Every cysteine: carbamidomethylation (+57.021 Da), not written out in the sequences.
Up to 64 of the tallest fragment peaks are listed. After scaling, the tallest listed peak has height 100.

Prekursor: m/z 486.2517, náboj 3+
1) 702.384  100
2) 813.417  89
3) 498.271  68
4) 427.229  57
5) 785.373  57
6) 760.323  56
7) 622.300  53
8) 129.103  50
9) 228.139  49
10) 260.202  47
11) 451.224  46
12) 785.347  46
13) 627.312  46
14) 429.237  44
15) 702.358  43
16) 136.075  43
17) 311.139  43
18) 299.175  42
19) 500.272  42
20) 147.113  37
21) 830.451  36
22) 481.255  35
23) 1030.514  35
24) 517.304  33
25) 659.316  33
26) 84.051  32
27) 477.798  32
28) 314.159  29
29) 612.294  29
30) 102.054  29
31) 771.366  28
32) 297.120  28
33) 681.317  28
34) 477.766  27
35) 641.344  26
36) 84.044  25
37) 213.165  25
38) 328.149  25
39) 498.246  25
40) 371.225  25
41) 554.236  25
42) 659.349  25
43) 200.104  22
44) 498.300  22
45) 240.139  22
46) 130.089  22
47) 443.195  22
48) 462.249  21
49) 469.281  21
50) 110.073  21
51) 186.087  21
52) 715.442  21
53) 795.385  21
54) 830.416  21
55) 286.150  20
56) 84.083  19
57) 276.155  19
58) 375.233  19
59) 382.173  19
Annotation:
702.38 y6
813.42 y7-NH3
498.27 b5
427.23 b4
129.10 y1-H2O
228.14 b2
260.20 y2
627.31 b6
299.18 b3
500.27 y4-NH3
147.11 y1
830.45 y7
1030.51 y9
517.30 y4
84.04 E-H2O immonium
371.23 y3-H2O
130.09 y1-NH3
443.20 internal-EQGQ
795.39 b8-NH3
Assignment: VQAQAEQGQQELK
How sure: 0.99
Lower-ranked matches: nothing close
Chemical formula: C60H101N19O23
Theoretical neutral mass: 1455.7318 Da
Error: +1.0 ppm
Matched intensity: 41%
From protein: Kinesin-like protein KIFC1 (KIFC1, Q9BW19)
Location: 195-207
Species: Homo sapiens
Neutral mass: 1455.733 Da
Order taken from the database: V1-Q2, G8-Q9, Q10-E11

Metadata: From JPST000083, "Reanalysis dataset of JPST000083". Source organism: Homo sapiens. The peptides result from digestion with trypsin. Acquired on TripleTOF 5600.